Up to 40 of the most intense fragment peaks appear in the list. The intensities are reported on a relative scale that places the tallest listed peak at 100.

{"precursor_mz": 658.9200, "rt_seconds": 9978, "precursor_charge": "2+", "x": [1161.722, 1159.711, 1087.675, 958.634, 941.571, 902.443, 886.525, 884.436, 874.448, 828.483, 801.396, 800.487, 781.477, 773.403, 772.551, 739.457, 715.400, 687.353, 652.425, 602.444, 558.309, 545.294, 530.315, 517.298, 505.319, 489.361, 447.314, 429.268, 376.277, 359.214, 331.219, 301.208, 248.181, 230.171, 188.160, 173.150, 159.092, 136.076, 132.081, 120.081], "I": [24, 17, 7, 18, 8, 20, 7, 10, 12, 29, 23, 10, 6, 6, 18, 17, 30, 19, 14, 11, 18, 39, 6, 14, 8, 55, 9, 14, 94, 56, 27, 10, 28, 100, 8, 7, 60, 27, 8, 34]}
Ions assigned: 376.277 -> y(1) +K(tmt); 489.361 -> y(2) +I; 602.444 -> y(3) +L; 772.551 -> y(5) +LG; 958.634 -> y(6) +W; 359.214 -> b(1) +(tmt)-E; 545.294 -> b(2) +W; 715.400 -> b(4) +LG; 828.483 -> b(5) +L; 941.571 -> b(6) +I; 331.219 -> a(1); 517.298 -> a(2); 800.487 -> a(5); 159.092 -> Imm-W; 230.171 -> intact tag
Assignment: (tmt)-EWLGLIK(tmt) (likely, 80%); or (tmt)-EWIGILK(tmt) (long shot, 15%)
Mass alone cannot separate the I and L versions.
Observed mass: 1315.825 Da
Likely co-fragmented peptide: (tmt)-AQEENTWFSYLK(tmt)/3 at m/z 658.68, with 429.268 -> b(2); 558.309 -> b(3); 652.425 -> y(3); 687.353 -> b(4); 739.457 -> y(4); 801.396 -> b(5); 886.525 -> y(5); 902.443 -> b(6)

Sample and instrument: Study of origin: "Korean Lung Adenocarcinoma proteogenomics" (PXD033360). organism=Homo sapiens. Protease used: trypsin. The peptide ions were fragmented by HCD; the mass spectrometer was Q Exactive.